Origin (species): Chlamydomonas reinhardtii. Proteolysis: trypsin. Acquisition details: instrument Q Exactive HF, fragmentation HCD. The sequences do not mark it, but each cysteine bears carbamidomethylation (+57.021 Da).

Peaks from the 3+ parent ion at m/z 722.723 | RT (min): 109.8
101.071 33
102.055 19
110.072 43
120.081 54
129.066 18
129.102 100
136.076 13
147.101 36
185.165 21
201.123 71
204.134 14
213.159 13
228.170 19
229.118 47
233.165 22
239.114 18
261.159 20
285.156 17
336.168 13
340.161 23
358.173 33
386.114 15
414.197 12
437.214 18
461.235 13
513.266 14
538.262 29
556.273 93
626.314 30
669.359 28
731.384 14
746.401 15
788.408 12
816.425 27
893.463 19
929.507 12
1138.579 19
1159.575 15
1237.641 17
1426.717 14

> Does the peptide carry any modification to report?
No modifications to list.

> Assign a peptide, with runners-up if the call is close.
#1 VEQGVVKPGDEVIFLPTHTT	confident, 99%

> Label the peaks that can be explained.
- y3 +HTT, 358.173
- y5 +PT, 556.273
- y6 +L, 669.359
- y7 +F, 816.425
- y8 +I, 929.507
- y13, 1426.717
- b2 +VE, 229.118
- b4 +QG, 414.197
- b5 +V, 513.266
- b11, 1138.579
- b12 +V, 1237.641
- y1-H2O, 102.055
- y3-H2O, 340.161
- y5-H2O, 538.262
- a2, 201.123
- int(VI-CO), 185.165
- int(VI), 213.159
- int(VK), 228.170
- int(IF-CO), 233.165
- int(TH), 239.114
- int(IF), 261.159
- int(QGV), 285.156
- int(PTH), 336.168
- int(PTHT), 437.214
- imm Q, 101.071
- imm H, 110.072
- imm F, 120.081

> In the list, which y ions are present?
y3, y5, y6, y7, y8 and y13.

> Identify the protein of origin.
Elongation factor Tu, chloroplastic (CHLRE_12g498600v5, A0A2K3D3E1), residues 319 to 338 (shared; other genes: 2).

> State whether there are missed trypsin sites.
No, none.